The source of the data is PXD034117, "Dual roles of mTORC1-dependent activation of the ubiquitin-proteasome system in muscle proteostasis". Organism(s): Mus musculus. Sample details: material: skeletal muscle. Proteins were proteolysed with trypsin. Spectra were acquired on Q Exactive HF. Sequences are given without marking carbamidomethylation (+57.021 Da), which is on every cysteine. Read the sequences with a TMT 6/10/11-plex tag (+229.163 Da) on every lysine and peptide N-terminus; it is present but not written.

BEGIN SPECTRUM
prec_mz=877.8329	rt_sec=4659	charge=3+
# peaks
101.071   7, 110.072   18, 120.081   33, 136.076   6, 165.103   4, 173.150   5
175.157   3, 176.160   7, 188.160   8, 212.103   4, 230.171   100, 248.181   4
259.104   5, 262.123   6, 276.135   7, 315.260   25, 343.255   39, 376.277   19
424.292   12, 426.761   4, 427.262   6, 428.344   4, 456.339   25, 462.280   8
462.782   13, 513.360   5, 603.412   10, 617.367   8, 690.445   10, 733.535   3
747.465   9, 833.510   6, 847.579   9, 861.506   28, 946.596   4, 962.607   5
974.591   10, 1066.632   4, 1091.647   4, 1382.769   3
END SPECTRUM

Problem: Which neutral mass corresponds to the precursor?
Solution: Taking the proton mass 1.00728 off the m/z and then multiplying by 3 gives 2630.477 Da.

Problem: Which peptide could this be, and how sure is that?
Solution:
* IIFSGNLFQYQEDNKK [99%]

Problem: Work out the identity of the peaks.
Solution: 101.07 is imm(Q) | 120.08 is imm(F) | 136.08 is imm(Y) | 230.17 is cleaved tag | 259.10 is internal SGN | 276.14 is internal FQ | 315.26 is a1 | 343.26 is b1 | 376.28 is y1 | 424.29 is y3++ | 428.34 is a2 | 456.34 is b2 | 603.41 is b3 | 690.45 is b4 | 733.54 is y2 | 747.47 is b5 | 833.51 is a6 | 847.58 is y3 | 861.51 is b6 | 946.60 is a7 | 962.61 is y4 | 974.59 is b7 | 1091.65 is y5 | 1382.77 is y7

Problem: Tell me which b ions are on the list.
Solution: b1, b2, b3, b4, b5, b6 and b7.

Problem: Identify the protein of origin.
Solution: Protein Niban 2 (Niban2, Q8R1F1), residues 69 to 84.

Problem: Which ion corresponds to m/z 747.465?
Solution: The m/z 747.465 peak is b5, meaning the first 5 residues (IIFSG), charge 1+.

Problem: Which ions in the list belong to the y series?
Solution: y1, y2, y3, y4, y5 and y7.